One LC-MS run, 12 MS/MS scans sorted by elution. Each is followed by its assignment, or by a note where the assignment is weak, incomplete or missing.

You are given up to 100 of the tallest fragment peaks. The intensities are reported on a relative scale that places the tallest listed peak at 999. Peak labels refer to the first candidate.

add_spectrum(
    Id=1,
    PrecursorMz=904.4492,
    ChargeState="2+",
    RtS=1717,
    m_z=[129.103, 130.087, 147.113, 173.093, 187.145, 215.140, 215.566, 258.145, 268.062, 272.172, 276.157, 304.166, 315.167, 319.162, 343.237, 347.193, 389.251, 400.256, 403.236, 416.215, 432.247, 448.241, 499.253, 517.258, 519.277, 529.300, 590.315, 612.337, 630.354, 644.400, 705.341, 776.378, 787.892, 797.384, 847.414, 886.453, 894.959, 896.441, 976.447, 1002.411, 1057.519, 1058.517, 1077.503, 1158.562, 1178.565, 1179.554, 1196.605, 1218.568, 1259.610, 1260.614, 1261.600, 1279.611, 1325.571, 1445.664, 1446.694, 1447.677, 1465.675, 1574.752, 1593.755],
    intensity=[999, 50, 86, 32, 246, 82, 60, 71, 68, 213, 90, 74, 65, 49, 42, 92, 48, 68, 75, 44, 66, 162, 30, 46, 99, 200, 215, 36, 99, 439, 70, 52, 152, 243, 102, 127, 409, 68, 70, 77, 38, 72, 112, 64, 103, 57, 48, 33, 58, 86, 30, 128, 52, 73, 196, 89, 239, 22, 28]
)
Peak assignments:
y1 147.113
y2 276.157
y3 347.193
y4 448.241
y5 519.277
y6 590.315
y7 705.341
y8 776.378
y9 847.414
y10 976.447
y11 1077.503
y12 1178.565
y13 1279.611
y15 1465.675
y16 1593.755
y16(2+) 797.384
b2 215.140
b3 343.237
b4 400.256
b5 529.300
b6 630.354
b12 1218.568
y1-H2O 129.103
y1-NH3 130.087
y2-H2O 258.145
y13-H2O 1261.600
y15-H2O 1447.677
b6-H2O 612.337
a2 187.145
AT internal 173.093
KGE internal 315.167
KGET internal 416.215
Top hit: TLKGETTTEAADAATAEK
Posterior probability: 0.75
Neutral mass: 1806.884 Da

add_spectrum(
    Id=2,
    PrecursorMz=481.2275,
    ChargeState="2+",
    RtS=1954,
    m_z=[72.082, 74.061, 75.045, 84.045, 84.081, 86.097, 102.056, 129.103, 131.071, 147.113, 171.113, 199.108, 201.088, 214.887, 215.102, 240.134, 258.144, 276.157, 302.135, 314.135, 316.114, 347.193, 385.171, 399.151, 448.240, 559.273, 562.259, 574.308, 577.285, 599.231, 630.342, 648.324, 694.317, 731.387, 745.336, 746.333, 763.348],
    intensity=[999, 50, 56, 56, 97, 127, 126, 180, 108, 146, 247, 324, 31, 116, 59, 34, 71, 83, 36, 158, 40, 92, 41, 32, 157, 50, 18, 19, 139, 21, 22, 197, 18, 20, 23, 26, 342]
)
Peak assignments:
y1 147.113
y2 276.157
y3 347.193
y4 448.240
y5 577.285
y6 648.324
y7 763.348
b2 199.108
b3 314.135
b4 385.171
y1-H2O 129.103
y2-H2O 258.144
y5-H2O 559.273
y7-H2O 745.336
a2 171.113
AE internal 201.088
VD internal 215.102
AET internal 302.135
DAE internal 316.114
V immonium 72.082
T immonium 74.061
E-H2O immonium 84.045
K-NH3 immonium 84.081
E immonium 102.056
Top hit: [+27.9949]-AVDAETAEK
Posterior probability: 0.85
Cleavages seen: 7 of 8; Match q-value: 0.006; Neutral mass: 960.440 Da; Order not fixed by the main ion series: A1-V2

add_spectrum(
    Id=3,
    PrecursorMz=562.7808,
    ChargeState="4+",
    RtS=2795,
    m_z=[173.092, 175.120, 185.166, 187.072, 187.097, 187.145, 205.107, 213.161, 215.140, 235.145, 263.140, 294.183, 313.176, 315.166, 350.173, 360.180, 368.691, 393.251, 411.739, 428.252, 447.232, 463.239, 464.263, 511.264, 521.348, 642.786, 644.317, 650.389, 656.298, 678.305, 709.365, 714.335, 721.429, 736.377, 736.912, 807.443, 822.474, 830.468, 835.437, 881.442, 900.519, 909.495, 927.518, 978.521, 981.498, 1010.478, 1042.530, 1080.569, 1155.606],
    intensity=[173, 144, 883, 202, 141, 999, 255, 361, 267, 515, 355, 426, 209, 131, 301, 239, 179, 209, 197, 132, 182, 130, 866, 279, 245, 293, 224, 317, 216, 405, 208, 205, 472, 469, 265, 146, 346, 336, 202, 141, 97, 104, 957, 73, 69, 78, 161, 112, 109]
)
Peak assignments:
y2 294.183
y3 393.251
y4 521.348
y5 650.389
y6 721.429
y7 822.474
y7(2+) 411.739
y12(2+) 644.317
b2 215.140
b12(2+) 642.786
b13(2+) 678.305
a2 187.145
KGE internal 315.166
LKGE internal 428.252
Top hit: TLKGETTTEAVDAATAEKVFK and a calcium ion in place of two protons (+37.947 Da), position not fixed by the fragments
Posterior probability: 0.90
Neutral mass: 2247.094 Da

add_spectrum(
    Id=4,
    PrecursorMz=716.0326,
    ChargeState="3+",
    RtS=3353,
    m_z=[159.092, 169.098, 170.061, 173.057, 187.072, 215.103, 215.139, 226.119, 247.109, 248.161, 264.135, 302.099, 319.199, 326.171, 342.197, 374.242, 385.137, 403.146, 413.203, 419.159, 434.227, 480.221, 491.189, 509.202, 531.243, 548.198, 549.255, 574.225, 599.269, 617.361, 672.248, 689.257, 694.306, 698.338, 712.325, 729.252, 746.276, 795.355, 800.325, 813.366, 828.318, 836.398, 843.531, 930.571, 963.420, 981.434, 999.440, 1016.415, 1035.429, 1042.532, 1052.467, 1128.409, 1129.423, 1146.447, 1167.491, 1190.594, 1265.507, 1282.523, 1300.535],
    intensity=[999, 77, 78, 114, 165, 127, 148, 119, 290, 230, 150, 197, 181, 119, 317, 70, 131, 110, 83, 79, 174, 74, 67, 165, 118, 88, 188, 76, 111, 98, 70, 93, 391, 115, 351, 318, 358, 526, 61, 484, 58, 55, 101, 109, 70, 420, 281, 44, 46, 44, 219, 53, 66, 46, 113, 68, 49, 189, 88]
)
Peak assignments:
y3 374.242
y5 617.361
y7 843.531
y8 930.571
b4 480.221
b7 836.398
b9 1052.467
b9-NH3 1035.429
b10-H2O(2+) 599.269
b14-H2O(2+) 813.366
Top hit: LNDHLENTDYSLLDKLNK with an M+1 precursor
Posterior probability: 0.85
Cleavages seen: 7 of 17; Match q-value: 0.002; Neutral mass: 2145.076 Da (M+1 peak); Order not fixed by the main ion series: L1-H4, L5-N7, T8-D9, D14-K15, L16-K18

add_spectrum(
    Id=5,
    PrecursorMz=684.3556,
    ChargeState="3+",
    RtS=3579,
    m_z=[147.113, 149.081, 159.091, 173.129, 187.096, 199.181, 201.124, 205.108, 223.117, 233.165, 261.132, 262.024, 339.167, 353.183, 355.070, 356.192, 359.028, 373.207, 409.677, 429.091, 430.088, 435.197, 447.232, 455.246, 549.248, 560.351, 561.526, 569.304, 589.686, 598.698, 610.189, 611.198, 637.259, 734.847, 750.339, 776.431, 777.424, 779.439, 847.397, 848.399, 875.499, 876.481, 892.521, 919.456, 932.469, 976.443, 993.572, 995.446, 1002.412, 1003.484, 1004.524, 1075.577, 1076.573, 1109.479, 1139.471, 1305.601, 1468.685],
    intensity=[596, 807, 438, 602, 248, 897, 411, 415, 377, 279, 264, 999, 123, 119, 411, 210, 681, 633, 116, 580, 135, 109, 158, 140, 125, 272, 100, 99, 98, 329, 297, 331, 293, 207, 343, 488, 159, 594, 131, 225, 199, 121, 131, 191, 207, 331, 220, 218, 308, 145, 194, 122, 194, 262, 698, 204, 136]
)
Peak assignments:
y1 147.113
y5 560.351
y7 776.431
y8 875.499
y9 1004.524
y10 1075.577
y13 1468.685
y13(2+) 734.847
y15(2+) 848.399
a2 199.181
y10 M+1 1076.573
Top hit: LIQNLYDDAEVTDSLGRK with an M+1 precursor
Posterior probability: 0.90
Cleavages seen: 8 of 17; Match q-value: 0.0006; Neutral mass: 2050.045 Da (M+1 peak); Order not fixed by the main ion series: L1-Q3, N4-L5, Y6-D8, T12-D13, S14-R17

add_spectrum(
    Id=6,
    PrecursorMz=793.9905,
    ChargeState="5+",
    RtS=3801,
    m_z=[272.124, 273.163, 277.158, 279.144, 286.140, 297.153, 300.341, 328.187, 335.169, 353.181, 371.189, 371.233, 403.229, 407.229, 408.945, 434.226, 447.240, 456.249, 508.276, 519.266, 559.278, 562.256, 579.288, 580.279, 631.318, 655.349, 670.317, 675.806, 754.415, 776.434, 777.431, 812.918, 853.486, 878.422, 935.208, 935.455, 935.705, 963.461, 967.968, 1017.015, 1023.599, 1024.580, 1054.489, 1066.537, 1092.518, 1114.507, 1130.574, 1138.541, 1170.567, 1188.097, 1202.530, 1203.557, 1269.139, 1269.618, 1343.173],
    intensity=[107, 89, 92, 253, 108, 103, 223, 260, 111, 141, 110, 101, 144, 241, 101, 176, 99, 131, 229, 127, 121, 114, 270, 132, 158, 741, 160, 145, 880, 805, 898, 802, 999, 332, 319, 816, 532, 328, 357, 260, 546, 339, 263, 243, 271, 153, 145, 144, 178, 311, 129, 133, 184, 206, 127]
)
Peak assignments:
y3 407.229
y4 508.276
y5 655.349
y6 754.415
y7 853.486
y9 1023.599
y17(2+) 1017.015
y18(2+) 1066.537
y20(2+) 1188.097
y21(2+) 1269.618
y22(2+) 1343.173
b3 328.187
EVLN internal 456.249
Top hit: VEVLNHNGETTSFYNEVEKHKEN[+0.9840]NEGIVVFTYPK
Posterior probability: 0.40
Close rivals: VEVLNHNGETTSFYNEVEKHKENN[+0.9840]EGIVVFTYPK (prob. 0.25); VEVLNHNGETTSFYN[+0.9840]EVEKHKENNEGIVVFTYPK (prob. 0.15); VEVLNHN[+0.9840]GETTSFYNEVEKHKENNEGIVVFTYPK (prob. 0.05)
Positional isomers that this scan does not fully resolve.
Neutral mass: 3964.916 Da

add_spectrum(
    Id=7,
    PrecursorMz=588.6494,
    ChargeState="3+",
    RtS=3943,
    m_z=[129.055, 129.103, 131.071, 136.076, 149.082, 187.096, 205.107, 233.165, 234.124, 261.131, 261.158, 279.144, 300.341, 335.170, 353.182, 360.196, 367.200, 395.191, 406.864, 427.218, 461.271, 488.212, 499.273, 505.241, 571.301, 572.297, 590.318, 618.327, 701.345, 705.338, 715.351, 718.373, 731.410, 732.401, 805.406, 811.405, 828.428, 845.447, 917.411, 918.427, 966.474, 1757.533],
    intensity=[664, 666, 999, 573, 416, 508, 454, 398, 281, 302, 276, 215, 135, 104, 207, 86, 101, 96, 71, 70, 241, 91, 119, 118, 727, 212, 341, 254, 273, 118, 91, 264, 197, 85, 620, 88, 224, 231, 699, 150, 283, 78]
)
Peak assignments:
y2 261.158
y4 461.271
y5 590.318
y6 718.373
y7 805.406
b4 505.241
b5 618.327
b6 731.410
b7 845.447
y1-H2O 129.103
y5-H2O 572.297
y6-NH3 701.345
b3-NH3(2+) 187.096
b4-NH3 488.212
b7-NH3 828.428
a2 234.124
Top hit: NFKDILNLSQESLNK with an M+1 precursor
Posterior probability: 0.99
Cleavages seen: 9 of 14; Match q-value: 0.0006; Neutral mass: 1762.926 Da (M+1 peak); Order not fixed by the main ion series: N1-D4, S12-L13, N14-K15

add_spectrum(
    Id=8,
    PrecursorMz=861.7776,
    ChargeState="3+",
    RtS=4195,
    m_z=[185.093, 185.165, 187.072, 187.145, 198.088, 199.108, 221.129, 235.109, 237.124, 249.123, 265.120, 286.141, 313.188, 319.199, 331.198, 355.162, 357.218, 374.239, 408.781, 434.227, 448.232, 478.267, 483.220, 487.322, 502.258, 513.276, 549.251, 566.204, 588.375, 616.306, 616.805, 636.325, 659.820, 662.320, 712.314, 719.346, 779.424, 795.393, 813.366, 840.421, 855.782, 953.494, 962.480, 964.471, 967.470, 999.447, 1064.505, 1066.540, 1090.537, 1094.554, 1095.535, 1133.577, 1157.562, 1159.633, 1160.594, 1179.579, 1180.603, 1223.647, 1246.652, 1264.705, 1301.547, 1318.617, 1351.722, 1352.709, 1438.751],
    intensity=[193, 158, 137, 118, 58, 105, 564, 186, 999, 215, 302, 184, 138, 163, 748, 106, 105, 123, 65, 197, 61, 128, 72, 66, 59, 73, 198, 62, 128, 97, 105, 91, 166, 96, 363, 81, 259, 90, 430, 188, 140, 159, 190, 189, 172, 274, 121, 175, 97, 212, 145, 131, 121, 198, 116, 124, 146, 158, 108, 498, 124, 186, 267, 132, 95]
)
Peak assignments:
y3 331.198
y4 478.267
y7 840.421
y8 953.494
y11 1264.705
y12 1351.722
b2 265.120
b10 1094.554
b11(2+) 616.306
b12 1318.617
b12(2+) 659.820
y3-H2O 313.188
a2 237.124
a10 1066.540
precursor-NH3(3+) 855.782
SPT internal 286.141
b11(2+) M+1 616.805
Top hit: TYSSGIKDLEHSPTLINFTFPSK with an M+1 precursor
Posterior probability: 0.90
Cleavages seen: 8 of 22; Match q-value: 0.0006; Neutral mass: 2582.311 Da (M+1 peak); Order not fixed by the main ion series: T1-Y2, S3-E10, P13-L15, N17-T19, P21-K23

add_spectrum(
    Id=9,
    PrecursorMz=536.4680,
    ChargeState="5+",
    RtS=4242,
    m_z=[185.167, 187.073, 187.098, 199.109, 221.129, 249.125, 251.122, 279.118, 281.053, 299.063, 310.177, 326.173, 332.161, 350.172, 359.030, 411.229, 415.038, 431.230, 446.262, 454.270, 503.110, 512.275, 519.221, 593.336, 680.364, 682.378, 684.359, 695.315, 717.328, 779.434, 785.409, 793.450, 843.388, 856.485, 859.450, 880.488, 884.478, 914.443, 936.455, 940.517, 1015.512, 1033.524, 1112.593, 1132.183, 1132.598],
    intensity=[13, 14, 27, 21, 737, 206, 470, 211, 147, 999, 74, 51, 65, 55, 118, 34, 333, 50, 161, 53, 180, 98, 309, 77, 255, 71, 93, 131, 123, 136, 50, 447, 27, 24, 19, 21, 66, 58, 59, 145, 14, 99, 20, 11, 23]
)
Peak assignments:
y2 310.177
y3 411.229
y4 512.275
y6 682.378
y7 779.434
y8 880.488
y13(2+) 717.328
y17(2+) 936.455
b2 249.125
b3 350.172
b9 1033.524
b10 1132.598
b15(2+) 843.388
y5-H2O 593.336
b3-H2O 332.161
b4-H2O 431.230
b9-H2O 1015.512
a2 221.129
PEV internal 326.173
KPEV internal 454.270
Top hit: TFTVTEKPEVIDASELTPAVTTYK and a calcium ion in place of two protons (+37.947 Da), position not fixed by the fragments
Posterior probability: 0.90
Neutral mass: 2677.304 Da

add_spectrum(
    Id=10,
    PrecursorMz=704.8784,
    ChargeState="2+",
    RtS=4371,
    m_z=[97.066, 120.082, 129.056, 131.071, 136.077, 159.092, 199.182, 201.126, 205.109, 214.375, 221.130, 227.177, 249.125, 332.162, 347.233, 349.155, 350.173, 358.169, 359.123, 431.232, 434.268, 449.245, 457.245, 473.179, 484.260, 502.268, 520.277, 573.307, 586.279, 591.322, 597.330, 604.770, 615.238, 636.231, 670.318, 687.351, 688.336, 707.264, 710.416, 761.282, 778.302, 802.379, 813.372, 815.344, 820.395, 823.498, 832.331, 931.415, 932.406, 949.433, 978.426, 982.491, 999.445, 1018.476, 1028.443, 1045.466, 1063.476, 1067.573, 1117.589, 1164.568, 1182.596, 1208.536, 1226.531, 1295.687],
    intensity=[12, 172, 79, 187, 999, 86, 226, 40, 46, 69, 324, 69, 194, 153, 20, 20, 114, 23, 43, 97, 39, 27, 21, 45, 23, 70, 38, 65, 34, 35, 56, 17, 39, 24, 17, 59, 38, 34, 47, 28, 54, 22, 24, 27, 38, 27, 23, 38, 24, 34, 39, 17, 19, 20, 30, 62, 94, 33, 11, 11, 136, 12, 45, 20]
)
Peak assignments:
y3 347.233
y4 434.268
y5 597.330
y6 710.416
y7 823.498
y9 1067.573
y10 1182.596
y11 1295.687
b2 227.177
b5 586.279
a2 199.182
Y immonium 136.077
Top hit: LLDDELLYSTVK
Posterior probability: 0.85
Cleavages seen: 8 of 11; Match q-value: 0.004; Neutral mass: 1407.742 Da; Order not fixed by the main ion series: D4-E5, T10-K12

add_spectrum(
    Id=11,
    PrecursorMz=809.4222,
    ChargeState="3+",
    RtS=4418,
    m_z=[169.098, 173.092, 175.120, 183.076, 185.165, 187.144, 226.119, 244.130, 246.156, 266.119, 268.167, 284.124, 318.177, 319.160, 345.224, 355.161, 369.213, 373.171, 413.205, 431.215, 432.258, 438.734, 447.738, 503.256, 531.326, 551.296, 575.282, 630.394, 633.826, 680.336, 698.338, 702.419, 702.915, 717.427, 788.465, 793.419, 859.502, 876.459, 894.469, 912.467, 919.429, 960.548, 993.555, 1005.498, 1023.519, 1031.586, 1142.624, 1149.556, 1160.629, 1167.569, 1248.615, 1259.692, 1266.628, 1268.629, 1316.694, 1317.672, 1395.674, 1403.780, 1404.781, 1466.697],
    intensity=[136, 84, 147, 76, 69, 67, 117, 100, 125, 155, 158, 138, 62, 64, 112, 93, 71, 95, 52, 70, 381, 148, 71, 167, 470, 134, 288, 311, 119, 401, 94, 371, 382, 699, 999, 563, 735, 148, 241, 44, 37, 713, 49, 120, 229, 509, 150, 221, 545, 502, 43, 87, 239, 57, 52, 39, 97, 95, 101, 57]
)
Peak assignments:
y1 175.120
y9 1031.586
y10 1160.629
y11 1259.692
b9 1167.569
b10 1266.628
b10(2+) 633.826
b11 1395.674
b11(2+) 698.338
y10-H2O 1142.624
b9-H2O 1149.556
b9-H2O(2+) 575.282
b10-H2O 1248.615
Top hit: ENAFDIK[+58.0055]YKVETFLGDLIPR
Posterior probability: 0.15
Close rivals: ENAFDIKYK[+58.0055]VETFLGDLIPR (prob. 0.15)
Positional isomers that this scan does not fully resolve.
Neutral mass: 2425.245 Da

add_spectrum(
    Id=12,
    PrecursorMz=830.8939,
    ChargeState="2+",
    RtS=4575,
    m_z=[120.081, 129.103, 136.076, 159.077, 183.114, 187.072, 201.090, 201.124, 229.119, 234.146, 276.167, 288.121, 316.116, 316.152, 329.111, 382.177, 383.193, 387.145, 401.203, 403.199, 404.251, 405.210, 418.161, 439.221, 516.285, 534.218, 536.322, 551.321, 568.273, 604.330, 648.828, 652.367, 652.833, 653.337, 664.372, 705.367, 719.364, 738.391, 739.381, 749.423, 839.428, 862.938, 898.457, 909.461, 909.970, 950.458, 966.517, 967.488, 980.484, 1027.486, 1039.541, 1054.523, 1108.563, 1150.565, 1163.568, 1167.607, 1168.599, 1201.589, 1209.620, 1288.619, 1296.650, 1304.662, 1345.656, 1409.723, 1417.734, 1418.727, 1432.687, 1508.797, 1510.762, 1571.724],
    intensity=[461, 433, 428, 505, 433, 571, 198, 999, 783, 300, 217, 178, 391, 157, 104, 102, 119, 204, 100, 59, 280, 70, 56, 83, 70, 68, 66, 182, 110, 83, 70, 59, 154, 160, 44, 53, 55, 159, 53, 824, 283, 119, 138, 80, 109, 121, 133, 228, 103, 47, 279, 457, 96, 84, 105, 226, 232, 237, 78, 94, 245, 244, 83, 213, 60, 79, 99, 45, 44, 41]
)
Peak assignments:
y2 234.146
y4 404.251
y5 551.321
y6 652.367
y7 749.423
y8 967.488
y9 1054.523
y10 1201.589
y11 1288.619
y12 1345.656
y13 1432.687
b2 229.119
b3 316.152
y1-H2O 129.103
y8-NH3 950.458
a2 201.124
PTFG internal 403.199
PTFGI internal 516.285
F immonium 120.081
Top hit: LDSGSFSW[+31.9898]PTFGISK
Posterior probability: 0.90
Cleavages seen: 11 of 14; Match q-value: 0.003; Neutral mass: 1659.773 Da; Order not fixed by the main ion series: L1-D2, G12-I13, S14-K15

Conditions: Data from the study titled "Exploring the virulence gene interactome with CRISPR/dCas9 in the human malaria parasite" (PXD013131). Origin (species): Plasmodium falciparum 3D7. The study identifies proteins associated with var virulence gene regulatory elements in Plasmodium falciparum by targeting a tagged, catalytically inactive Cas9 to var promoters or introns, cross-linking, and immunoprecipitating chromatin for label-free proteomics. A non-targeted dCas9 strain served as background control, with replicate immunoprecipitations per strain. The sample: strain: 3D7. Peptides were generated by digestion with trypsin. Fragmentation: HCD; instrument: Q Exactive HF-X.